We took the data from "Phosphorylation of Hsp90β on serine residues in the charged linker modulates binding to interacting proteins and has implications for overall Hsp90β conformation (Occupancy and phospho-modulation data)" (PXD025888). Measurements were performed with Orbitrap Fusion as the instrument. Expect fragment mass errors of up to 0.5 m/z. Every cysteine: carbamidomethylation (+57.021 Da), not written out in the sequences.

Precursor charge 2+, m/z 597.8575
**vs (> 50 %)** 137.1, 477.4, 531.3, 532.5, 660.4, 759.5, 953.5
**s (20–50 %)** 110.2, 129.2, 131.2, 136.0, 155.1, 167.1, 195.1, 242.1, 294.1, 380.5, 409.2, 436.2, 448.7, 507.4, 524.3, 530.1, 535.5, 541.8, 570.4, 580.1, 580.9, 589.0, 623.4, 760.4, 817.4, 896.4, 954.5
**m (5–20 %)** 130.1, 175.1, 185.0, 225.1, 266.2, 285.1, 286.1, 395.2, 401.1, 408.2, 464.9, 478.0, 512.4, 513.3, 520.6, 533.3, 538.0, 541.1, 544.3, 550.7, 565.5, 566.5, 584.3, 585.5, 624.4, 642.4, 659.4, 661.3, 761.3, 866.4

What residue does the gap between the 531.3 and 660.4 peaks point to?
Subtraction gives 129.1, which matches the residue mass of glutamate (E) (129.0).

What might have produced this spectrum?
LQGHVEPLR(+10)K(+8) [very high, 99%]

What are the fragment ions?
953.5 y8, 531.3 y4, 759.5 y6, 137.1 y1-H2O, 660.4 y5, 477.4 y8++, 448.7 y7++, 954.5 y8 M+1, 760.4 y6 M+1, 242.1 b2, 155.1 y1, 110.2 imm H, 589.0 prec-H2O++, 436.2 b4, 896.4 y7, 513.3 y4-H2O, 225.1 b2-NH3, 408.2 a4, 642.4 y5-H2O, 661.3 y5 M+1

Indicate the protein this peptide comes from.
E3 ubiquitin-protein ligase TRIM41 (TRIM41, Q8WV44), residues 274 to 283.

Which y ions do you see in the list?
y1, y4, y5, y6, y7 and y8.